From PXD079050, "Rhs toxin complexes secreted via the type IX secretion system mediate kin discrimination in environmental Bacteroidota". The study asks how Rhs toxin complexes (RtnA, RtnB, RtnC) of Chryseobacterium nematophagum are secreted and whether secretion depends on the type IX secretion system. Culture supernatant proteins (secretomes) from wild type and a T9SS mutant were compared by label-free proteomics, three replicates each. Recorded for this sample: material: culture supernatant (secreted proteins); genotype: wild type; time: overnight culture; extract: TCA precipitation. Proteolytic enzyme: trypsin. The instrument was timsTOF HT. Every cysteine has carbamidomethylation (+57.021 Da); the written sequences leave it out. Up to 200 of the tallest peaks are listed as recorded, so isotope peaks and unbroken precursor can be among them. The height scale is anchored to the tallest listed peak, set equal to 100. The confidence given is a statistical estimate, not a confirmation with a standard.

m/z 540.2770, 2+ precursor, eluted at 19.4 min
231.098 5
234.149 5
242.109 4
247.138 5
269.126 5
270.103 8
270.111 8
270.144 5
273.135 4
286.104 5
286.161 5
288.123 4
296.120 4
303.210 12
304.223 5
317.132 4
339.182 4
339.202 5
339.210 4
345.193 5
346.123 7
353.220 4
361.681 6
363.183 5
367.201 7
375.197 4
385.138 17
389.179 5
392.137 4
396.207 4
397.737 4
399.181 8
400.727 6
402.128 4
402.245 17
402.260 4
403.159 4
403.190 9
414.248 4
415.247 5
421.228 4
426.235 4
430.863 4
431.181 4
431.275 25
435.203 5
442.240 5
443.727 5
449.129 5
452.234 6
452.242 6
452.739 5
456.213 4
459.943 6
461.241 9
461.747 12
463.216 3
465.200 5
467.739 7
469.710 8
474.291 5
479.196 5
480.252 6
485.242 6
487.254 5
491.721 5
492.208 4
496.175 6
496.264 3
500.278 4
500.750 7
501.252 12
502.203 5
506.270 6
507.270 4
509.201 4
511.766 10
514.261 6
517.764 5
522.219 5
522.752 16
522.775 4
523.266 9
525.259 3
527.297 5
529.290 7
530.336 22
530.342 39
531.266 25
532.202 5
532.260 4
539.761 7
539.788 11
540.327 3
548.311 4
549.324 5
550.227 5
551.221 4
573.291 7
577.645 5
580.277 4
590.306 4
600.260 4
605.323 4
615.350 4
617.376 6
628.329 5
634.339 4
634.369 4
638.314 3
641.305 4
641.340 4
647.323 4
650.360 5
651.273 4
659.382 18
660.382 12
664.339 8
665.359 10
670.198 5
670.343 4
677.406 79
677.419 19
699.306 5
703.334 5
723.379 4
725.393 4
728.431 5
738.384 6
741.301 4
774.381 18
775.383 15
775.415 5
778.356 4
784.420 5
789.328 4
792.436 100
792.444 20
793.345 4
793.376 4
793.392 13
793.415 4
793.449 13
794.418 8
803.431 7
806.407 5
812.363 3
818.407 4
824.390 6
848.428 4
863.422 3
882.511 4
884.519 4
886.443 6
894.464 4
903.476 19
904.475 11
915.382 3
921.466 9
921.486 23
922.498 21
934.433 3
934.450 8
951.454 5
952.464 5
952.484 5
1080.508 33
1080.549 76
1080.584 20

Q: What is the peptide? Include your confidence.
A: GTEDFVQRK, probability 99%

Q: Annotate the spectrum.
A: b3-H2O (270.111) | b3 (288.123) | y2 (303.210) | y5²⁺ (339.202) | int. TED (346.123) | b4-H2O (385.138) | y3-NH3 (414.248) | y3 (431.275) | y7-H2O²⁺ (452.234) | y7-H2O²⁺ M+1 (452.739) | y7²⁺ (461.241) | y8²⁺ (511.766) | y4 (530.342) | prec-H2O²⁺ (531.266) | b5-H2O (532.202) | y5 (677.406) | y6-NH3 (775.415) | y6 (792.436) | y7-H2O (903.476) | y7-H2O M+1 (904.475) | y7 (921.486)

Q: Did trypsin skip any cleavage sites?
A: Missed sites: 1, after R8.

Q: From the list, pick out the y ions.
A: y2, y3, y4, y5, y6, y7 and y8.

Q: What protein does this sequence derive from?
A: RHS repeat-associated core domain-containing protein (D1632_05400, A0A3M7LE95), residues 908 to 916.

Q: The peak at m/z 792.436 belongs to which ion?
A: At m/z 792.436 the ion is y6, which denotes the last 6 residues (DFVQRK), charge 1+.